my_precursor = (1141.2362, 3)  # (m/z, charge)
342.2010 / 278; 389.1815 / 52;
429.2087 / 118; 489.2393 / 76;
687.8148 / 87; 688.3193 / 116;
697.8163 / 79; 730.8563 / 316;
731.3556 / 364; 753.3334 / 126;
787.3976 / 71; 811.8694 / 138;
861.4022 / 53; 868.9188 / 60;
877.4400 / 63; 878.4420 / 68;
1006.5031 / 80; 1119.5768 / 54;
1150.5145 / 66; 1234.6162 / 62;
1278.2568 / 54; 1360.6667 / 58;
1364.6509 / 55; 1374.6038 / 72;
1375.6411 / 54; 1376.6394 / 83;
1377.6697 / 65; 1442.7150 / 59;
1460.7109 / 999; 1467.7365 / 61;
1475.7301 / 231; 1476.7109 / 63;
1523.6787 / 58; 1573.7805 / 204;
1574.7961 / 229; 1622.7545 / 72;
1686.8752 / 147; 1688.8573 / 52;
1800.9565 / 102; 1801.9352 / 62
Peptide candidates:
1) VLEM[Oxidation]PYQGEELSMVILLPEDIEDESTGLKK (prob. 50%)
2) VLEMPYQGEELSM[Oxidation]VILLPEDIEDESTGLKK (prob. 35%)
Taxon: Cricetulus griseus
Peaks accounted for under the best match: 342.2010 (b3+), 389.1815 (internal PYQ), 489.2393 (b4+), 730.8563 (y13++), 731.3556 (y13++ M+1), 787.3976 (y14++), 1006.5031 (y9+), 1119.5768 (y10+), 1234.6162 (y11+), 1374.6038 (b12-H2O+), 1442.7150 (y13-H2O+), 1460.7109 (y13+), 1523.6787 (b13+), 1573.7805 (y14+), 1574.7961 (y14+ M+1), 1622.7545 (b14+), 1686.8752 (y15+)

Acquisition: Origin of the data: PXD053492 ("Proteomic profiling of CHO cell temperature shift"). Origin (species): Cricetulus griseus. The study asks how lowering culture temperature changes the proteome of a monoclonal antibody-producing CHO-K1 cell line. Shake-flask cultures were grown at 37 °C, and after 48 h some flasks were shifted to 31 °C while the others stayed at 37 °C. Cells were sampled for label-free LC-MS/MS proteomics. Sample conditions: strain: CHO-K1 (monoclonal antibody producing); material: cells; medium: SFM-II; treatment: temperature shift to 31 °C. The protease used was trypsin. Fragmentation was carried out by HCD, with Orbitrap Eclipse as the instrument.